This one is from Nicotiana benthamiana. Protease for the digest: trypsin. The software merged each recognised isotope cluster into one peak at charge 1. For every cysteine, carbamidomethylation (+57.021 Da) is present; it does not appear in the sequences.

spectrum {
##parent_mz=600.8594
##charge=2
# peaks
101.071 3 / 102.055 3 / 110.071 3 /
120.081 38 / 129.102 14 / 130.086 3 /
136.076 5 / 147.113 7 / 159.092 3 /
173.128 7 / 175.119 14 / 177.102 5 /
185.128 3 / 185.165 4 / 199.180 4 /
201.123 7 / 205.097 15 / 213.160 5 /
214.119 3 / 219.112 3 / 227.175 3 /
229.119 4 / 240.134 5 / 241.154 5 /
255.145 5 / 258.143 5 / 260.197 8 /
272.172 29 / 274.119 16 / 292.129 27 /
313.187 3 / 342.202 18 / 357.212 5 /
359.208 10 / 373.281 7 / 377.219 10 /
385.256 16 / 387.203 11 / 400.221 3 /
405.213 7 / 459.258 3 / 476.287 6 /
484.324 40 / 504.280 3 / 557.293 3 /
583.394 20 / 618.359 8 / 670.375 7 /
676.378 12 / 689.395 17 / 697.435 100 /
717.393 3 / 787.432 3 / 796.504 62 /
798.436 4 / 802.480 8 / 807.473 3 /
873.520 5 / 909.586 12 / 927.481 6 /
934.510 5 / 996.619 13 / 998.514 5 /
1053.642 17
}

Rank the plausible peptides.
FGSLVNVVIPR - 0.99

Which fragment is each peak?
697.435 y6
796.504 y7
484.324 y4
120.081 F immonium
272.172 y2
292.129 b3
583.394 y5
689.395 a7
1053.642 y10
274.119 b3-H2O
385.256 y3
205.097 b2
175.119 y1
996.619 y9
909.586 y8
387.203 b4-H2O
377.219 a4
405.213 b4
173.128 internal SL-CO
201.123 internal SL
476.287 a5
357.212 internal GSLV
255.145 y2-NH3
177.102 a2
258.143 internal GSL
213.160 internal LV
240.134 internal GSL-H2O
185.165 internal LV-CO
214.119 internal VN
313.187 internal VNV
504.280 b5
717.393 b7